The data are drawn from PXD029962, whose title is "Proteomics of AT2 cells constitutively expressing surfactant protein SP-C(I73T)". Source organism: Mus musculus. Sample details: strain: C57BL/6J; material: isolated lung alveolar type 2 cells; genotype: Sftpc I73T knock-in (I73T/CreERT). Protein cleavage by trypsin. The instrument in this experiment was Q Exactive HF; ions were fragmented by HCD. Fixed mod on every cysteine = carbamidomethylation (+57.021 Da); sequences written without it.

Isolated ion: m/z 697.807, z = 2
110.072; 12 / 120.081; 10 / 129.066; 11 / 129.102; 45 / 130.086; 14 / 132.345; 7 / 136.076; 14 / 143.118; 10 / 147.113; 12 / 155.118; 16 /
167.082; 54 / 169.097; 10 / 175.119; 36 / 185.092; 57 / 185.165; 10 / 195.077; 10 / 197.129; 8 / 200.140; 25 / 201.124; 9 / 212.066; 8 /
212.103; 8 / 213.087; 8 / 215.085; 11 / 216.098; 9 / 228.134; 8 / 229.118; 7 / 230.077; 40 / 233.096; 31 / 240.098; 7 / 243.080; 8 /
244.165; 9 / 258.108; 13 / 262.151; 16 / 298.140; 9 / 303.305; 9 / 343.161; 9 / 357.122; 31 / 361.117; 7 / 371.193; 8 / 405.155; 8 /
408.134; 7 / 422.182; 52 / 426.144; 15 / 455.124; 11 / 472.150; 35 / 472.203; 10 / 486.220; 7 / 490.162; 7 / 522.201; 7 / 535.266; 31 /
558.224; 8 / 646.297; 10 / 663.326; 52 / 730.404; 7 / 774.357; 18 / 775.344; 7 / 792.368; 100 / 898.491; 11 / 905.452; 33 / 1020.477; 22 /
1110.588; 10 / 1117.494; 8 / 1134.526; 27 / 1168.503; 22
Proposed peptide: EMNDIEQICSR
Probability correct: 99%
Alternatives: nothing close
Monoisotopic mass: 1393.5966 Da | Intensity explained: 56% | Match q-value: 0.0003 | Protein: Xaa-Pro aminopeptidase 3 (Xpnpep3, B7ZMP1) | Protein positions: 494-504 | Species: Mus musculus | Measured neutral mass: 1393.599 Da | Stretches of unproven order: E1-M2
Annotated peaks:
110.072; 12 [n/a] / 120.081; 10 [n/a] / 129.066; 11 [n/a] / 129.102; 45 [n/a] / 130.086; 14 [n/a] / 132.345; 7 [n/a] / 136.076; 14 [n/a] / 143.118; 10 [n/a] / 147.113; 12 [n/a] / 155.118; 16 [n/a] /
167.082; 54 [n/a] / 169.097; 10 [n/a] / 175.119; 36 [y1+] / 185.092; 57 [n/a] / 185.165; 10 [n/a] / 195.077; 10 [n/a] / 197.129; 8 [n/a] / 200.140; 25 [n/a] / 201.124; 9 [int(DI-CO)] / 212.066; 8 [n/a] /
212.103; 8 [n/a] / 213.087; 8 [n/a] / 215.085; 11 [n/a] / 216.098; 9 [n/a] / 228.134; 8 [n/a] / 229.118; 7 [int(DI)] / 230.077; 40 [int(ND)] / 233.096; 31 [a2+] / 240.098; 7 [int(EQ-H2O)] / 243.080; 8 [b2-H2O+] /
244.165; 9 [n/a] / 258.108; 13 [int(EQ)] / 262.151; 16 [y2+] / 298.140; 9 [n/a] / 303.305; 9 [n/a] / 343.161; 9 [int(NDI)] / 357.122; 31 [b3-H2O+] / 361.117; 7 [int(MND)] / 371.193; 8 [int(IEQ)] / 405.155; 8 [y3-NH3+] /
408.134; 7 [n/a] / 422.182; 52 [y3+] / 426.144; 15 [n/a] / 455.124; 11 [n/a] / 472.150; 35 [b4-H2O+] / 472.203; 10 [int(NDIE)] / 486.220; 7 [int(DIEQ)] / 490.162; 7 [b4+] / 522.201; 7 [n/a] / 535.266; 31 [y4+] /
558.224; 8 [n/a] / 646.297; 10 [y5-NH3+] / 663.326; 52 [y5+] / 730.404; 7 [n/a] / 774.357; 18 [y6-H2O+] / 775.344; 7 [y6-NH3+] / 792.368; 100 [y6+] / 898.491; 11 [n/a] / 905.452; 33 [y7+] / 1020.477; 22 [y8+] /
1110.588; 10 [n/a] / 1117.494; 8 [y9-NH3+] / 1134.526; 27 [y9+] / 1168.503; 22 [n/a]